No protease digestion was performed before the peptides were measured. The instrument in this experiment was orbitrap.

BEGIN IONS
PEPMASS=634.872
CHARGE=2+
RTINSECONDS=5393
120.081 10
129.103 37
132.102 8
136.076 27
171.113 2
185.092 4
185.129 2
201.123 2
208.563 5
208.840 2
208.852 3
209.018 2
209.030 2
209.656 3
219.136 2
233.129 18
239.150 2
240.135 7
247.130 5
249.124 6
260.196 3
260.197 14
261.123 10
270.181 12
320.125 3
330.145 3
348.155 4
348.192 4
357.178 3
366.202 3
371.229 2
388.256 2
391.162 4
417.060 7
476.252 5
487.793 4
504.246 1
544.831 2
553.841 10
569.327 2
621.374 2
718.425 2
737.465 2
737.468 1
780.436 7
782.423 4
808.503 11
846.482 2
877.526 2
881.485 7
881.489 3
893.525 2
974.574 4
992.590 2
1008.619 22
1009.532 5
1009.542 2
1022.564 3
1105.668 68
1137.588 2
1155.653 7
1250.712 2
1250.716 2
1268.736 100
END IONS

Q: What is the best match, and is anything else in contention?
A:
- YPSIAHLVQKL: 99%

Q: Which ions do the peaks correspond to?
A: 132.102: y1 +L | 260.197: y2 +K | 388.256: y3 +Q | 737.468: y6 +HLV | 808.503: y7 +A | 1008.619: y9 +SI | 1105.668: y10 +P | 261.123: b2 +YP | 348.155: b3 +S | 782.423: b7 | 881.489: b8 +V | 1009.542: b9 +Q | 569.327: b10 2+ +K | 371.229: y3-NH3 | 544.831: y10-NH3 2+ | 330.145: b3-H2O | 233.129: a2 | 1268.736: parent | 136.076: imm(Y)

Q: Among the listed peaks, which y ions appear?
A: y1, y2, y3, y6, y7, y9 and y10.

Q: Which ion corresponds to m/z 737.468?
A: Ion: y6. m/z: 737.468. Corresponds to the last 6 residues (HLVQKL), charge 1+.

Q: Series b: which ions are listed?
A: b2, b3, b7, b8, b9 and b10.

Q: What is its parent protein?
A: Integrin beta-1 (ITGB1, P05556), residues 316 to 326.